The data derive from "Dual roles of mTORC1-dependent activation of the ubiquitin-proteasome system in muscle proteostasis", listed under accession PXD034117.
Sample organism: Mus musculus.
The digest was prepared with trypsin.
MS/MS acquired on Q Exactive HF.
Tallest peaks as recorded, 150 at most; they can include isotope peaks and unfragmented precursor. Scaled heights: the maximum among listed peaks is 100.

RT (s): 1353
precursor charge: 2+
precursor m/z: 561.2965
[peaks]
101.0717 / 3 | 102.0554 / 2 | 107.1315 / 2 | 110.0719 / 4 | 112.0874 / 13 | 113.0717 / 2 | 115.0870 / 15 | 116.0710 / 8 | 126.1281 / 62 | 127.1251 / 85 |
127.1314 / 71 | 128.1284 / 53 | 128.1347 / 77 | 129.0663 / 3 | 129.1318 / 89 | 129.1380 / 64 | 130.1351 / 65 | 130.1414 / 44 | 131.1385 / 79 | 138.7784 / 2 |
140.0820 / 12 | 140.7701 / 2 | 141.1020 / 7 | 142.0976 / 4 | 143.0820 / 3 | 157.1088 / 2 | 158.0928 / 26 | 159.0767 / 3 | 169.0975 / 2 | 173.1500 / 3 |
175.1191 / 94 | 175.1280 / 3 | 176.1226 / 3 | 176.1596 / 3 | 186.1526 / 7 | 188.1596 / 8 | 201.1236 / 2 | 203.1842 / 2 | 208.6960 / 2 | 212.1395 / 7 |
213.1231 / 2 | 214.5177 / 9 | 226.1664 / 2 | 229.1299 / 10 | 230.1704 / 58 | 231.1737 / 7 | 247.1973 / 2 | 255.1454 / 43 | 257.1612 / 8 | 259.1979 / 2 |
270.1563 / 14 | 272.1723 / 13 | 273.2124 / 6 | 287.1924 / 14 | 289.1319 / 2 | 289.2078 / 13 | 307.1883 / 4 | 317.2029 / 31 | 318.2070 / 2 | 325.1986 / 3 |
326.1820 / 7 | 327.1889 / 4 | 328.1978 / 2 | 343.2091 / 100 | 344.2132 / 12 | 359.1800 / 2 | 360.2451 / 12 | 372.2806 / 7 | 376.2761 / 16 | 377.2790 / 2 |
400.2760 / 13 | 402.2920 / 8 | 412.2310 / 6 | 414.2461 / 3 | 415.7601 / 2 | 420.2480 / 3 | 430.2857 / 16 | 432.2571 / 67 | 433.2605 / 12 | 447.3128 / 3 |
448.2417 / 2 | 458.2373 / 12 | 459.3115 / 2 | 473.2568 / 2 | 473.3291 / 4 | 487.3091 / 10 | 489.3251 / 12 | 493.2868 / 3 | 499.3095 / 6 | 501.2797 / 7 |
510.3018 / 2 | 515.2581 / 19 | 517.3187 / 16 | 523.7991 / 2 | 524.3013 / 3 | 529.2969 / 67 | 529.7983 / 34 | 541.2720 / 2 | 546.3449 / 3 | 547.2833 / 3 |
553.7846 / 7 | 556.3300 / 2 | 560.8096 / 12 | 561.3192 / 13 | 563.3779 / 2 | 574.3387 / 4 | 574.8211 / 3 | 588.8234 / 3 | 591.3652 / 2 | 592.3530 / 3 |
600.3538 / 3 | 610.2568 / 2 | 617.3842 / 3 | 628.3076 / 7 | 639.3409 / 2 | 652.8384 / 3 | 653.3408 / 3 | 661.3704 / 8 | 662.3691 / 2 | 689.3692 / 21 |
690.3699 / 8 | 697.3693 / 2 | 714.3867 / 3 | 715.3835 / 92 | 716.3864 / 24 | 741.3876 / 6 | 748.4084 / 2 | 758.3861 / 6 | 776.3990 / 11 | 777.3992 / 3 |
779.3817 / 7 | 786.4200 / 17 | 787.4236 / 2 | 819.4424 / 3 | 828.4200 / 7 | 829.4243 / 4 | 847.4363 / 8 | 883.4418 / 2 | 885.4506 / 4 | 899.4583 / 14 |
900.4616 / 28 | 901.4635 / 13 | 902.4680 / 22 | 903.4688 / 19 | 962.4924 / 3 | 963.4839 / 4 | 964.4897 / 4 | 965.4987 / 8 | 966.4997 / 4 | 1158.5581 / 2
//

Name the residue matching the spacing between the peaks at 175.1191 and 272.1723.
Peak-to-peak difference 97.0532; matches proline (P), residue mass 97.0528.

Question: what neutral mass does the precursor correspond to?
The m/z less the proton mass (1.00728), all multiplied by 2, is 1120.578 Da.

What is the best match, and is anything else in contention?
[TMT6plex]-SLSM[Oxidation]DAPR
Match confidence: 99%

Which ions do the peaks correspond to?
112.0874 = immonium R-NH3; 126.1281 = tag reporter; 127.1251 = tag reporter; 127.1314 = tag reporter; 128.1284 = tag reporter; 128.1347 = tag reporter; 129.1318 = tag reporter; 129.1380 = tag reporter; 130.1351 = tag reporter; 130.1414 = tag reporter; 131.1385 = tag reporter; 157.1088 = y1-H2O; 158.0928 = y1-NH3; 175.1191 = y1; 176.1226 = y1 isotope; 230.1704 = tag ion; 231.1737 = tag ion isotope; 255.1454 = y2-NH3; 272.1723 = y2; 289.2078 = a1; 317.2029 = b1; 318.2070 = b1 isotope; 325.1986 = y3-H2O; 326.1820 = y3-NH3; 343.2091 = y3; 344.2132 = y3 isotope; 402.2920 = a2; 430.2857 = b2; 458.2373 = y4; 489.3251 = a3; 499.3095 = b3-H2O; 517.3187 = b3; 529.2969 = precursor-CH4SO++; 529.7983 = precursor-CH4SO++ isotope; 541.2720 = y5-CH4SO; 600.3538 = b4-CH4SO; 628.3076 = y6-CH4SO; 715.3835 = b5-CH4SO; 716.3864 = b5-CH4SO isotope; 741.3876 = y7-CH4SO; 779.3817 = b5; 786.4200 = b6-CH4SO; 787.4236 = b6-CH4SO isotope

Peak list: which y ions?
y1, y2, y3 and y4.